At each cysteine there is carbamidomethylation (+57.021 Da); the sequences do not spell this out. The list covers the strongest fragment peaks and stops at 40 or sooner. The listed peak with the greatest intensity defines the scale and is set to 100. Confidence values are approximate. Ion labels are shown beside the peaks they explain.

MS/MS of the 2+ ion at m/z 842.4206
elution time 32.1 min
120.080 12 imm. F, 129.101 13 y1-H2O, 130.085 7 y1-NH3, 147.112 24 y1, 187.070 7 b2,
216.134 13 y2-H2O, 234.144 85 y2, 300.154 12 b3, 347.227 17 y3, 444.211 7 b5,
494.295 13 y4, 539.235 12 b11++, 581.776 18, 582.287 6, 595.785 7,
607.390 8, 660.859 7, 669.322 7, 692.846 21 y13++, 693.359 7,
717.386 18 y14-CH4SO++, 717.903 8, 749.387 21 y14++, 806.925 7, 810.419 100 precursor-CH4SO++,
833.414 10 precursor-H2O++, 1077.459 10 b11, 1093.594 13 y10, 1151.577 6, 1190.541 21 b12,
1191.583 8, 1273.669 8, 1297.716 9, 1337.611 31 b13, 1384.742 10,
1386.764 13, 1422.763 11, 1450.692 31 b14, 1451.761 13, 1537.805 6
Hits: {"ADLSGM[Oxidation]SGARDIFISK": "high, 99%"}
Modified residues: oxidation on M6 | Formula: C71H118N20O25S | Theoretical neutral mass: 1682.8298 Da | Share of listed intensity explained: 76% | Bond coverage: 9 of 15 | From protein: Leukocyte elastase inhibitor (SERPINB1, P30740) | Protein positions: 302-317 | Organism: Homo sapiens | Observed mass: 1682.827 Da

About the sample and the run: The sample derives from Homo sapiens. Cleavage enzyme: trypsin. Dissociation method: HCD.